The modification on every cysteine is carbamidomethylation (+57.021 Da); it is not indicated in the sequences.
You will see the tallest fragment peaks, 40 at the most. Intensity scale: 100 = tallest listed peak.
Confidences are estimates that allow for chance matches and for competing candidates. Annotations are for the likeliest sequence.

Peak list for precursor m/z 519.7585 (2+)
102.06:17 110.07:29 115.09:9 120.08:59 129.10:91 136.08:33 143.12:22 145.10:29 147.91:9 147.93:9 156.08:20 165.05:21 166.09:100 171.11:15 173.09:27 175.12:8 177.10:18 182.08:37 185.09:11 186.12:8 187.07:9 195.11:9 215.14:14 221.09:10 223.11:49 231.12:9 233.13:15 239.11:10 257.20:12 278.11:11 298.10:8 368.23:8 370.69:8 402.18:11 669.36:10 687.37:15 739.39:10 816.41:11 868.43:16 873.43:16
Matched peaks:
166.09	y1
120.08	F immonium
223.11	y2
102.06	E immonium
873.43	b8
687.37	b6
257.20	b2
816.41	b7
669.36	b6-H2O
368.23	b3-H2O
Assignment: KKETAEEGF
How sure: 0.99
Could also be: none in contention
Mass error: -0.5 ppm
Protein's organism: Caenorhabditis elegans

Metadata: Taxon: Caenorhabditis elegans. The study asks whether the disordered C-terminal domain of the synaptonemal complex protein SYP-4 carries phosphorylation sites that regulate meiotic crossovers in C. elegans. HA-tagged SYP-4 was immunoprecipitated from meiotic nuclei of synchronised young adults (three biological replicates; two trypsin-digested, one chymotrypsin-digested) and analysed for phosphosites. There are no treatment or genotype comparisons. Experimental condition: strain: syp-4::ha(ie29); gfp::cosa-1(meIs8); genotype: HA-tagged SYP-4, GFP-tagged COSA-1; material: meiotic nuclei from germline; time: young adult (48 hours after L1); medium: peptone-enriched nematode growth medium with E. coli OP50; treatment: bait: anti-HA antibody (SYP-4::HA); extract: anti-HA immunoprecipitation, in-gel digestion. The protein sample was treated with chymotrypsin for digestion.